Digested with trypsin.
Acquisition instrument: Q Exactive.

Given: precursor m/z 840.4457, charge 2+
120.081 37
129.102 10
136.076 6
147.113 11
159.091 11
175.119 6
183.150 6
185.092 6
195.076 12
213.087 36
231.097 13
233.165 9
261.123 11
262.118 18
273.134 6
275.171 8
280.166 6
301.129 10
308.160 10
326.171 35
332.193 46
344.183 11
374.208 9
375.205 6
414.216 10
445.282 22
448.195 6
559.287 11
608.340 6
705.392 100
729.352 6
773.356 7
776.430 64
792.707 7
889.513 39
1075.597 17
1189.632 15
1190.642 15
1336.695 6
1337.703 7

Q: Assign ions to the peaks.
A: y1 = 147.113, y3 = 275.171, y5 = 445.282, y6 = 608.340, y7 = 705.392, y8 = 776.430, y9 = 889.513, y10 = 1075.597, y11 = 1189.632, y12 = 1336.695, b2 = 231.097, b3 = 344.183, y1-H2O = 129.102, b2-H2O = 213.087, b3-H2O = 326.171, b6-H2O = 773.356, internal-PY = 261.123, internal-FN = 262.118, internal-NW-CO = 273.134, internal-NW = 301.129, internal-LFN = 375.205, internal-NWL = 414.216, internal-FNW = 448.195, internal-PYVAGA = 559.287, imm F = 120.081, imm Y = 136.076, imm W = 159.091, y11 M+1 = 1190.642, y12 M+1 = 1337.703

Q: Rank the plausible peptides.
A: {"ETLFNWLAPYVAGAK": "99%"}